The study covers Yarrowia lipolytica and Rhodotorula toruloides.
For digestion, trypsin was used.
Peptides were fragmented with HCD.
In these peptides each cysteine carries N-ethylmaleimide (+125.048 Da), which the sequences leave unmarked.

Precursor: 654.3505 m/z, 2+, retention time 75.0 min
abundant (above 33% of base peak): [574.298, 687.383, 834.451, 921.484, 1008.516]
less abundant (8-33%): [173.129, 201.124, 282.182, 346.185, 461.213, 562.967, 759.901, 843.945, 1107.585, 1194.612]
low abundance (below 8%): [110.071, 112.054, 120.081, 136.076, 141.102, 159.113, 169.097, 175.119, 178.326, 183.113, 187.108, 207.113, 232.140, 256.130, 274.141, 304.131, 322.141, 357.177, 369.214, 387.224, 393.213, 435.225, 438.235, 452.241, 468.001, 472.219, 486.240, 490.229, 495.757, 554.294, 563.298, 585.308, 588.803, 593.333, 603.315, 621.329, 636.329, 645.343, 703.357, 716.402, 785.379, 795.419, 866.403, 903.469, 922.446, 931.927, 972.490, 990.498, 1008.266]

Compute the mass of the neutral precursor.
1306.686 Da, obtained as 2 × (m/z − 1.00728).

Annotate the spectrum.
y1 +R: 175.119
y2 +G: 232.140
y3 +N: 346.185
y4 +D: 461.213
y5 +L: 574.298
y6 +L: 687.383
y7 +F: 834.451
y8 +S: 921.484
y9 +S: 1008.516
y10 +V: 1107.585
y10^2: 554.294
y11 +S: 1194.612
b2 +LS: 201.124
b4 +VS: 387.224
b6 +SF: 621.329
y8-18: 903.469
y8-18^2: 452.241
y9-18: 990.498
y9-18^2: 495.757
y11-18^2: 588.803
b2-18: 183.113
b3-18: 282.182
b4-18: 369.214
b6-18: 603.315
b7-18: 716.402
a2: 173.129
a6: 593.333
precursor-18^2: 645.343
int. SV-28: 159.113
int. SV-18: 169.097
int. SV: 187.108
int. SVS-18: 256.130
int. SVS: 274.141
int. SSF-18: 304.131
int. SSF: 322.141
int. SSFL: 435.225
imm(F): 120.081

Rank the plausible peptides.
1. LSVSSFLLDNGR - 0.99

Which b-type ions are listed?
b2, b4 and b6.

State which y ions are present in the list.
y1, y2, y3, y4, y5, y6, y7, y8, y9, y10 and y11.